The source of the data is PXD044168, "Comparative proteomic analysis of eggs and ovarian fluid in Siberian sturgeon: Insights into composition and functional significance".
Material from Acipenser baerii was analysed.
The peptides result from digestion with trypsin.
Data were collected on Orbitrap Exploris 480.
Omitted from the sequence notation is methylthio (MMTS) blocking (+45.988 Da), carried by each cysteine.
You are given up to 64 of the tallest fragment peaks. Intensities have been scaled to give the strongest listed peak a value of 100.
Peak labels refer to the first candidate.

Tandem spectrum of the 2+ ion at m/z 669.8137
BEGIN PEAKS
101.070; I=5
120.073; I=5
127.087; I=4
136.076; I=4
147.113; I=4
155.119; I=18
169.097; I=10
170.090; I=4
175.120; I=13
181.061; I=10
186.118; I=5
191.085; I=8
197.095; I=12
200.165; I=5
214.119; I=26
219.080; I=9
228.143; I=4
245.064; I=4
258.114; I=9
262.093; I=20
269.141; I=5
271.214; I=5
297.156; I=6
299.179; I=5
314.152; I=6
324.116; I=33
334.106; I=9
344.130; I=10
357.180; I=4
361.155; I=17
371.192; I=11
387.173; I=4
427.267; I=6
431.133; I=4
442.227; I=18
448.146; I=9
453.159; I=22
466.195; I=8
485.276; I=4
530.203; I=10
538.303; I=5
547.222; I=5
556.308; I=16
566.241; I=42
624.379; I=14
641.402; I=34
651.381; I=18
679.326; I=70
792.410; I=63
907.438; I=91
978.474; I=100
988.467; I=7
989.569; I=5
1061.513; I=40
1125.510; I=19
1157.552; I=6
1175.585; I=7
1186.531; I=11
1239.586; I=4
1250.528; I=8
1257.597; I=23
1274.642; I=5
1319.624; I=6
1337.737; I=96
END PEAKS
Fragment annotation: y1 +R = 175.120, y2 +C = 324.116, y3 +E = 453.159, y4 +L = 566.241, y5 +L = 679.326, y6 +I = 792.410, y7 +D = 907.438, y8 +A = 978.474, y9 +M[Oxidation] = 1125.510, b2 +VN = 214.119, b3 +M[Oxidation] = 361.155, b5 +AD = 547.222, y9-CH4SO = 1061.513, b2-NH3 = 197.095, b3-CH4SO = 297.156, b3-NH3 = 344.130, int. M[Oxidation]A-CO = 191.085, int. M[Oxidation]A = 219.080, int. M[Oxidation]AD = 334.106
Hits:
  VNM[Oxidation]ADILLECR (99%)
Chemical formula: C54H95N15O18S3
Theoretical neutral mass: 1337.6142 Da
Share of listed intensity explained: 56%
Cleavages seen: 9 of 10
Neutral mass: 1337.613 Da
Order taken from the database: V1-N2